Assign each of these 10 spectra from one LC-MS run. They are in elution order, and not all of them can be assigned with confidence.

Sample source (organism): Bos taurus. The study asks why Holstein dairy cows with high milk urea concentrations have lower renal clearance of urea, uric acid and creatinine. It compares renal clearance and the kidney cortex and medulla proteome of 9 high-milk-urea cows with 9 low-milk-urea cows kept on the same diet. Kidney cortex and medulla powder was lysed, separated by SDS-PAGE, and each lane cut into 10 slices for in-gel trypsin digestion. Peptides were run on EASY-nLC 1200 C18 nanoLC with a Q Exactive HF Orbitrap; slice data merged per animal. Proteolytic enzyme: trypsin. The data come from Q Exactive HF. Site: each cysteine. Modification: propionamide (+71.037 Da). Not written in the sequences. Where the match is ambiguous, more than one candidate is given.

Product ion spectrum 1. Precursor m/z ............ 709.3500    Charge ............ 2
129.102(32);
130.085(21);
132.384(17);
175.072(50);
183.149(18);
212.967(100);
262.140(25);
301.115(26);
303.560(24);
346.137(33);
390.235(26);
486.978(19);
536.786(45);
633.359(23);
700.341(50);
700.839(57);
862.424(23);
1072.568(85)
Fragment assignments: 262.140 = y2 +DK; 390.235 = y3 +K; 633.359 = y5 +KD; 862.424 = y7 +ND; 1072.568 = y9 +PL; 536.786 = y9++; 175.072 = b2 +SS; 346.137 = b4 +GN; 129.102 = y1-H2O; 130.085 = y1-NH3; 700.341 = p-H2O++; 700.839 = p-NH3++
Candidate sequences:
#1 SSGNPLNDKDKDK	almost certain

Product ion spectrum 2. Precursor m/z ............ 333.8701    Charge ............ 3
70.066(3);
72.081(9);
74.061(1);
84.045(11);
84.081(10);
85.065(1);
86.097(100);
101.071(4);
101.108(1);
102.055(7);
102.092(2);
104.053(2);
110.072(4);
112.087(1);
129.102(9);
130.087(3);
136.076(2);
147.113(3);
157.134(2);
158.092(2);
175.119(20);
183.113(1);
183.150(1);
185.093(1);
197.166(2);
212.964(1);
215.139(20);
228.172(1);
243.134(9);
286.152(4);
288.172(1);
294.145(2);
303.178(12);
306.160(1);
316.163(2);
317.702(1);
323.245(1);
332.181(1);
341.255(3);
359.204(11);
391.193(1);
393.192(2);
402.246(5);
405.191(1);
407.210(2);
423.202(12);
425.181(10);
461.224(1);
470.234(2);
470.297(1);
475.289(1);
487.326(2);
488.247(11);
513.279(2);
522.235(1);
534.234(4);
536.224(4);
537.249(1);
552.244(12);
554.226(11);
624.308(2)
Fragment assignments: 175.119 = y1 +R; 303.178 = y2 +Q; 402.246 = y3 +V; 228.172 = b2 +KV; 341.255 = b3 +I; 470.297 = b4 +E; 158.092 = y1-NH3; 286.152 = y2-NH3; 513.279 = y4-NH3; 323.245 = b3-H2O; 101.108 = a1; 215.139 = IE-CO internal; 243.134 = IE internal; 72.081 = imm V; 84.045 = imm E-H2O; 84.081 = imm K-NH3; 86.097 = imm L/I; 101.071 = imm Q; 102.055 = imm E; 112.087 = imm R-NH3
Candidate sequences:
#1 KVIEQVQR	almost certain

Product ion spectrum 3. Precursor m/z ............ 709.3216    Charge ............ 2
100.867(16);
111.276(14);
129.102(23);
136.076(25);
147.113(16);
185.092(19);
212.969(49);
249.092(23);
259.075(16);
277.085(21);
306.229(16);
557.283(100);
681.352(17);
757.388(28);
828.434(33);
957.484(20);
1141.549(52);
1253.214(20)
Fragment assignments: 557.283 = y6; 757.388 = y8 +SL; 828.434 = y9 +A; 957.484 = y10 +E; 1141.549 = y12 +PS; 277.085 = b2 +M(ox)E; 259.075 = b2-H2O; 249.092 = a2; 185.092 = PS internal
Candidate sequences:
#1 M(ox)EPSEASLPGGGNR	highly likely

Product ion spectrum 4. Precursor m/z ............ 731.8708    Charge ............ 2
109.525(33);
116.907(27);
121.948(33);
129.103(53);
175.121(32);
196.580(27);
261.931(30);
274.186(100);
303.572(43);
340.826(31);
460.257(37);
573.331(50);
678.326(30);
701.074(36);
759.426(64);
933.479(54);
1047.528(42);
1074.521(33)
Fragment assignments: 175.121 = y1 +R; 274.186 = y2 +V; 460.257 = y4 +AD; 573.331 = y5 +I; 759.426 = y7 +SV; 933.479 = y8 +C; 1047.528 = y9 +N; 1074.521 = b10
Candidate sequences:
#1 STNLNCSVIADVR	almost certain

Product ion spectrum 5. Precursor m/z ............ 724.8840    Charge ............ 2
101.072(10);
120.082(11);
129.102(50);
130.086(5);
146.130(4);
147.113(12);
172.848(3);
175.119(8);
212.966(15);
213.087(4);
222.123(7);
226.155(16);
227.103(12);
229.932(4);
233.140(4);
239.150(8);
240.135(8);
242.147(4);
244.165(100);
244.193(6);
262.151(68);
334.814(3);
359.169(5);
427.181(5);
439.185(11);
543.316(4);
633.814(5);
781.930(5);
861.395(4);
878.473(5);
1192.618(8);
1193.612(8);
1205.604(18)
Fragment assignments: 147.113 = y1 +K; 244.165 = y2 +P; 1192.618 = y10; 1205.604 = b10; 129.102 = y1-H2O; 130.086 = y1-NH3; 226.155 = y2-H2O; 239.150 = b2-H2O; 240.135 = b2-NH3; 101.072 = imm Q; 1193.612 = y10 13C
Candidate sequences:
#1 KQSLDIYELDPK	highly likely

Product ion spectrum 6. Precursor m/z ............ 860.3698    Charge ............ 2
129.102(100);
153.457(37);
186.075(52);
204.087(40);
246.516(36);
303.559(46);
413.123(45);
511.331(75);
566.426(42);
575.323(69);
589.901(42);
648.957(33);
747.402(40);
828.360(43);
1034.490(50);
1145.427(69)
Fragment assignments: 575.323 = y5; 413.123 = b4; 1145.427 = b10; 129.102 = y1-H2O
Candidate sequences:
#1 (pyro)-QGDEVSMHYDPM(ox)IAK	about even

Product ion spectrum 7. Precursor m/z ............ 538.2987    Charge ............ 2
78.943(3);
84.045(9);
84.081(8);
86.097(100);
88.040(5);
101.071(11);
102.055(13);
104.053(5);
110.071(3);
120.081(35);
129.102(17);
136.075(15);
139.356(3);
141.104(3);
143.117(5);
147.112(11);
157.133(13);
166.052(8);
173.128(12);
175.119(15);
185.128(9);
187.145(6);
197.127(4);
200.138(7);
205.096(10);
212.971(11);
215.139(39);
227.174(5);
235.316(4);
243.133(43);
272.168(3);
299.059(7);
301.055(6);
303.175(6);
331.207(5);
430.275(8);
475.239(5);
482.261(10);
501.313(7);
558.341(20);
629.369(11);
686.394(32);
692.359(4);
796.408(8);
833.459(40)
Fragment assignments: 175.119 = y1 +R; 331.207 = y3 +GV; 430.275 = y4 +V; 501.313 = y5 +A; 558.341 = y6 +G; 629.369 = y7 +A; 686.394 = y8 +G; 833.459 = y9 +F; 243.133 = b2 +LE; 215.139 = a2; 205.096 = FG internal; 84.045 = imm E-H2O; 86.097 = imm L/I; 102.055 = imm E; 120.081 = imm F
Candidate sequences:
#1 LEFGAGAVGVR	almost certain

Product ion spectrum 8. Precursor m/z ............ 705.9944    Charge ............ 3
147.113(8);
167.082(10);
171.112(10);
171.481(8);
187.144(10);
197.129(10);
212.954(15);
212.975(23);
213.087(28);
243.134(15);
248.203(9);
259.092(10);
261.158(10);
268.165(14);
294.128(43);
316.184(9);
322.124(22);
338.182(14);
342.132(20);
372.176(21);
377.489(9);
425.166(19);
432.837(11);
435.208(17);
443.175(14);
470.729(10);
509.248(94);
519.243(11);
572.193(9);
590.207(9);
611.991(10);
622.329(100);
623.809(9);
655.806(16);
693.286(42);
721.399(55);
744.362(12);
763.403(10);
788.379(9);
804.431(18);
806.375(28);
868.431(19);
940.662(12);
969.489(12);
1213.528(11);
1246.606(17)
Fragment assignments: 338.182 = y2 +YR; 509.248 = y4 +GN; 622.329 = y5 +I; 721.399 = y6 +V; 868.431 = y7 +M(ox); 969.489 = y8 +T; 1213.528 = y10 +DE; 655.806 = y11++ +P; 322.124 = b2 +CF; 435.208 = b3 +I; 693.286 = b5 +EE; 806.375 = b6 +I; 804.431 = y7-CH4SO; 1246.606 = y11-CH4SO; 623.809 = y11-CH4SO++; 788.379 = b6-H2O; 294.128 = a2; 171.112 = IG internal; 213.087 = PD internal; 243.134 = IE internal; 259.092 = EE internal; 261.158 = FI internal; 342.132 = PDE internal; 372.176 = IEE internal; 443.175 = PDET internal; 519.243 = FIEE internal
Candidate sequences:
#1 CFIEEIPDETM(ox)VIGNYR	almost certain

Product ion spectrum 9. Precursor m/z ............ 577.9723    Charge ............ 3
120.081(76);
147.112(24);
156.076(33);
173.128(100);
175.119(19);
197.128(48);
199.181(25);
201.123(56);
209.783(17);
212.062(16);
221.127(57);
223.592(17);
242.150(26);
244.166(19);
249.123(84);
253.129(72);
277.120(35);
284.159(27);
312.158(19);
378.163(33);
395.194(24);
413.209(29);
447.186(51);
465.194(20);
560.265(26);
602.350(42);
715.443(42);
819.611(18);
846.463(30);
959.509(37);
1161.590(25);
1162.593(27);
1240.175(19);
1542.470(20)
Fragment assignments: 147.112 = y1 +K; 602.350 = y5; 715.443 = y6 +L; 846.463 = y7 +M; 1161.590 = y10 +PSM; 201.123 = b2 +SL; 959.509 = y8-H2O; 173.128 = a2; 244.166 = a3; 242.150 = AAV internal; 1162.593 = y10 13C
Candidate sequences:
#1 SLAAVEPSMMLLENVK	highly likely

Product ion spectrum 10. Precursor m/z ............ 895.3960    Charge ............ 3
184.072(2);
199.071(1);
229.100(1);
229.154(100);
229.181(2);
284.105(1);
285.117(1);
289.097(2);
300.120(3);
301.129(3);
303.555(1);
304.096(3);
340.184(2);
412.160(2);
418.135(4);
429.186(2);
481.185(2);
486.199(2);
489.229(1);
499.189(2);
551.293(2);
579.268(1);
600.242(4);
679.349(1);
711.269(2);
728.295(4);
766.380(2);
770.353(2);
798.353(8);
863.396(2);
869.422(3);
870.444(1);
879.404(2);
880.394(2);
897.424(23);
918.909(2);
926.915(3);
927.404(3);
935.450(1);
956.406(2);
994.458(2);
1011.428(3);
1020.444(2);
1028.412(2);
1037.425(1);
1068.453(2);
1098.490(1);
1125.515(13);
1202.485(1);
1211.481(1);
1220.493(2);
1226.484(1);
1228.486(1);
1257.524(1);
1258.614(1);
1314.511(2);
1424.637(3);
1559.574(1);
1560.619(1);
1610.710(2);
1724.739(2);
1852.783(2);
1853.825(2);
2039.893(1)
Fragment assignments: 229.154 = y2 +PL; 798.353 = b7; 897.424 = b8 +V; 994.458 = b9 +P; 1125.515 = b10 +M; 1424.637 = b13 +PSD; 1610.710 = b14 +W; 1724.739 = b15 +N; 1852.783 = b16 +Q; 926.915 = b16++; 340.184 = y3-H2O; 879.404 = b8-H2O; 880.394 = b8-NH3; 489.229 = b9-NH3++; 1011.428 = b17-NH3++; 1068.453 = b18-NH3++; 869.422 = a8; 229.100 = PM internal; 289.097 = NC internal; 300.120 = PSD internal; 301.129 = WN internal; 304.096 = CE internal; 418.135 = NCE internal; 429.186 = WNQ internal; 486.199 = PSDW internal; 600.242 = PSDWN internal; 728.295 = PSDWNQ internal
Candidate sequences:
#1 MSQSLNHVPMPSDWNQWNCEPL	highly likely